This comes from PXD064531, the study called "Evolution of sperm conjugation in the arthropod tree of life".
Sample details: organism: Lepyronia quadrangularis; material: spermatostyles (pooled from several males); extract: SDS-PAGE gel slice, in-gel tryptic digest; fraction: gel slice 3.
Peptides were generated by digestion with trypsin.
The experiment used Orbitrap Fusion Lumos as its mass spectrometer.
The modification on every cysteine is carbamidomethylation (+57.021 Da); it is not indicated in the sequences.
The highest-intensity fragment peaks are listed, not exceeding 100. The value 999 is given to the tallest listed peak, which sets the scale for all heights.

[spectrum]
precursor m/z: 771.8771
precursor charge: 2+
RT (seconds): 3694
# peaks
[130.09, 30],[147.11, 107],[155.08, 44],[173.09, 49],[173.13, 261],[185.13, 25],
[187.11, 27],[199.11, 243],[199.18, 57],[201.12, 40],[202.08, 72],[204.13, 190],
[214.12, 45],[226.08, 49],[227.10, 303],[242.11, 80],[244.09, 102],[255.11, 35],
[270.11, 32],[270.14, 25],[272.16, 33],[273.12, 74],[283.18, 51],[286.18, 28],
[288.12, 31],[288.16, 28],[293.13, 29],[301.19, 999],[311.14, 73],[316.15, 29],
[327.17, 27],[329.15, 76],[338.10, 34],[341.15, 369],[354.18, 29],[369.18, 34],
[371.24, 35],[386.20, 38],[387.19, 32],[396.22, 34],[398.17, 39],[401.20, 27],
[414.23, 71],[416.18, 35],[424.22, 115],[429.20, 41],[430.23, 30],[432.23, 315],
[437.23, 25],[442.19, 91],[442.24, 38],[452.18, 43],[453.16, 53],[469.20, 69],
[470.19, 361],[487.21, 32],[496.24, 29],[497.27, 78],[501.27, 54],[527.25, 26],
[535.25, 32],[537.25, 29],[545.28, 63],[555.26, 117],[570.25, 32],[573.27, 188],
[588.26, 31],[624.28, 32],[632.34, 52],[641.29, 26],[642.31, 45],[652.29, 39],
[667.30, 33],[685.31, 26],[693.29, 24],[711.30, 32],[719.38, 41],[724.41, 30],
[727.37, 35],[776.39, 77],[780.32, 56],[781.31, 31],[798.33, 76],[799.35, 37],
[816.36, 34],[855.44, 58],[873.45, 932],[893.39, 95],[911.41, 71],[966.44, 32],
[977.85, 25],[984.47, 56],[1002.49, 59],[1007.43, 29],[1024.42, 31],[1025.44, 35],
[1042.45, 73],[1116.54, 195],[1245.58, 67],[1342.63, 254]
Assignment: SLPENEPGSSIMPGK (confidence 0.99)
Modifications: none
Precursor error: +0.1 ppm
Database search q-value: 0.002
Measured neutral mass: 1541.740 Da
Order not shown by the fragments: S1-L2, S10-I11
Identified fragments:
y1 +K: 147.11
y2 +G: 204.13
y3 +P: 301.19
y4 +M: 432.23
y6 +SI: 632.34
y7 +S: 719.38
y8 +G: 776.39
y9 +P: 873.45
y9(2+): 437.23
y10 +E: 1002.49
y11 +N: 1116.54
y12 +E: 1245.58
y13 +P: 1342.63
b2 +SL: 201.12
b9: 911.41
y1-NH3: 130.09
y2-NH3: 187.11
y3-H2O: 283.18
y9-H2O: 855.44
y10-H2O: 984.47
b6-H2O: 652.29
b9-H2O: 893.39
a2: 173.13
internal PG: 155.08
internal PE-CO: 199.11
internal EN-H2O: 226.08
internal PE: 227.10
internal PGS: 242.11
internal EN: 244.09
internal SSI: 288.16
internal PGSS: 329.15
internal PEN: 341.15
internal NEPG: 398.17
internal PENE: 470.19
internal PGSSIM: 573.27